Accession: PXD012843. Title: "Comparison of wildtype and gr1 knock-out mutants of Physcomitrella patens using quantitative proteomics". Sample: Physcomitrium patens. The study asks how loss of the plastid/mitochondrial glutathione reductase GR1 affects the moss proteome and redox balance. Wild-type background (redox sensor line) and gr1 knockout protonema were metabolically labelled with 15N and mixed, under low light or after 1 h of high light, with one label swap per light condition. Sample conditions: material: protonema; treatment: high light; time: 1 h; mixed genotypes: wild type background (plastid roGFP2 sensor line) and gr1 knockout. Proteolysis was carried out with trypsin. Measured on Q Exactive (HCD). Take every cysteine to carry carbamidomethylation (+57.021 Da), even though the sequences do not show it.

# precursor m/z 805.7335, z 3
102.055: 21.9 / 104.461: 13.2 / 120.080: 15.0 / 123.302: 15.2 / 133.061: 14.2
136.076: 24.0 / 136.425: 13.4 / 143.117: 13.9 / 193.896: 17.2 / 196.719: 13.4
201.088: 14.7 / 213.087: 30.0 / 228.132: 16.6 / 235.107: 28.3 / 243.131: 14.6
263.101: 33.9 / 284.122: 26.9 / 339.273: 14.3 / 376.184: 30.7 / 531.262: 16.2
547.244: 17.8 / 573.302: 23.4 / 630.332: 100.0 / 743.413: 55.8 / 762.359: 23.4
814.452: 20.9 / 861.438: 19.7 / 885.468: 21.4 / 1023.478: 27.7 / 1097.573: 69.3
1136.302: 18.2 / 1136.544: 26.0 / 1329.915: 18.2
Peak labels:
573.302 y6
630.332 y7
743.413 y8
814.452 y9
1097.573 y12
762.359 b7
861.438 b8
143.117 a2
201.088 int(EA)
213.087 int(PD)
228.132 int(GGL)
284.122 int(PDA)
102.055 Imm-E
136.076 Imm-Y
Proposed sequence: LGYDLEAVAEQEPDAALGNGGLGR
Chance of being right: 90%
Close rivals: none found
Modified residues: none | Formula: C103H163N29O38 | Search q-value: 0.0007 | Source protein: Alpha-1,4 glucan phosphorylase (LOC112283391, A9TAP8) | Position in protein: 194-217 | Protein's organism: Physcomitrium patens | Measured neutral mass: 2414.179 Da